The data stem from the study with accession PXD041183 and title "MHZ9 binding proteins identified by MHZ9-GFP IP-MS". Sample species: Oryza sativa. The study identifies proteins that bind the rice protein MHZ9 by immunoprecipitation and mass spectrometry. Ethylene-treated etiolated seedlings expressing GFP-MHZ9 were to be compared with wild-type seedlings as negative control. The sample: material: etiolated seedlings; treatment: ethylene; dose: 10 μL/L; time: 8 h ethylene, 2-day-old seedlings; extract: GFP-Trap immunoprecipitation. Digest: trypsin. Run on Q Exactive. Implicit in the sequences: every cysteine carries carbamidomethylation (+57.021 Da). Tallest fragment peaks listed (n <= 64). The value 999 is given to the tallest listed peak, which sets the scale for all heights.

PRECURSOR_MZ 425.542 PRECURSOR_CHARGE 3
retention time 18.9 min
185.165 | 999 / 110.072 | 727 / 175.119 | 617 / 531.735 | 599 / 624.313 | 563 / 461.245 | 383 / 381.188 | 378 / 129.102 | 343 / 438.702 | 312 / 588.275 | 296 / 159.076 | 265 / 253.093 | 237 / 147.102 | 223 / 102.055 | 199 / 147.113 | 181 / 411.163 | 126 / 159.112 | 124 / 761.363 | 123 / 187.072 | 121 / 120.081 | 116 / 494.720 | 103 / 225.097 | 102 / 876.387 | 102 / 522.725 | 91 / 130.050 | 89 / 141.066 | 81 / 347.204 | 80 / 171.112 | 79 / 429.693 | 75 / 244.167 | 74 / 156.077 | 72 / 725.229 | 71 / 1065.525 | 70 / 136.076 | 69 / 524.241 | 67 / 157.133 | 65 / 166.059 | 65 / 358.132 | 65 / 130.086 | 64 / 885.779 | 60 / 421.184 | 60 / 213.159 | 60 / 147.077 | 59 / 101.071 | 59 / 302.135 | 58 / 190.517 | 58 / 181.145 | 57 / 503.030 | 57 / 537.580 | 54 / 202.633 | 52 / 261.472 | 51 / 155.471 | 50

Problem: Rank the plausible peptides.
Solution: VLGEDHYNTAR
Estimated probability: 0.99

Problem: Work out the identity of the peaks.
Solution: y1 = 175.119 | y3 = 347.204 | y4 = 461.245 | y5 = 624.313 | y6 = 761.363 | y6^2+ = 381.188 | y7 = 876.387 | y7^2+ = 438.702 | y9^2+ = 531.735 | y10^2+ = 588.275 | b2 = 213.159 | y7-H2O^2+ = 429.693 | y9-H2O^2+ = 522.725 | a2 = 185.165 | internal-GE-CO = 159.076 | internal-LG = 171.112 | internal-GE = 187.072 | internal-DH-CO = 225.097 | internal-DH = 253.093 | imm. E = 102.055 | imm. H = 110.072 | imm. Y = 136.076

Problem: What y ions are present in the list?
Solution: y1, y3, y4, y5, y6, y7, y9 and y10.

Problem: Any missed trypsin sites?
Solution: Zero missed sites.

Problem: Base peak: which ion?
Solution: m/z 185.165 is due to a2, that is, the first 2 residues (VL), charge 1+, minus CO.

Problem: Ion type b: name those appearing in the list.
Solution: b2.